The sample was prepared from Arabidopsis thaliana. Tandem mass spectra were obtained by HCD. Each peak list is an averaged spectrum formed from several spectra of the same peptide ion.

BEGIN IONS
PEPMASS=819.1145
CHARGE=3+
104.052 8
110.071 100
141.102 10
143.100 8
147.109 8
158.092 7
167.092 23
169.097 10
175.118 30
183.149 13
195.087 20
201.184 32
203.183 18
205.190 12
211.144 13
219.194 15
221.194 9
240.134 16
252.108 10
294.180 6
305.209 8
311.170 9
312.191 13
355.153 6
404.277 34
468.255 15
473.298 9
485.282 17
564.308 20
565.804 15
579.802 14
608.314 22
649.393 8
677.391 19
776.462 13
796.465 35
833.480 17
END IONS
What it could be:
1. (itraq8)-VC(cam)LVGMGHGIMTVPLTPAAAR 99%
Mods: an iTRAQ 8-plex tag on the N-terminus and carbamidomethylation on C2 | Elemental formula: C100[13C]7H183N30[15N]O28S3 | Calculated monoisotopic mass: 2454.3216 Da | Bonds covered: 10 of 20 | From protein: Sorbitol dehydrogenase (SDH, Q9FJ95) | Residues: 281-301 | Species: Arabidopsis thaliana | Order taken from the database: M6-H8, I10-V13, P14-T16, P17-A20
What each peak is:
m/z 175.12: y_1
m/z 485.28: y_5
m/z 796.47: y_8
m/z 404.28: b_1
m/z 564.31: b_2
m/z 677.39: b_3
m/z 776.46: b_4
m/z 833.48: b_5
m/z 579.80: b_8++
m/z 608.31: b_9++
m/z 158.09: y_1-NH3
m/z 468.26: y_5-NH3
m/z 649.39: a_3
m/z 141.10: internal PA-CO
m/z 167.09: internal GH-CO
m/z 169.10: internal PA
m/z 183.15: internal PL-CO
m/z 195.09: internal GH
m/z 211.14: internal PL
m/z 240.13: internal PAA
m/z 252.11: internal GHG
m/z 294.18: internal PLT-H2O
m/z 311.17: internal PAAA
m/z 312.19: internal PLT
m/z 104.05: imm M
m/z 110.07: imm H
m/z 305.21: cleaved tag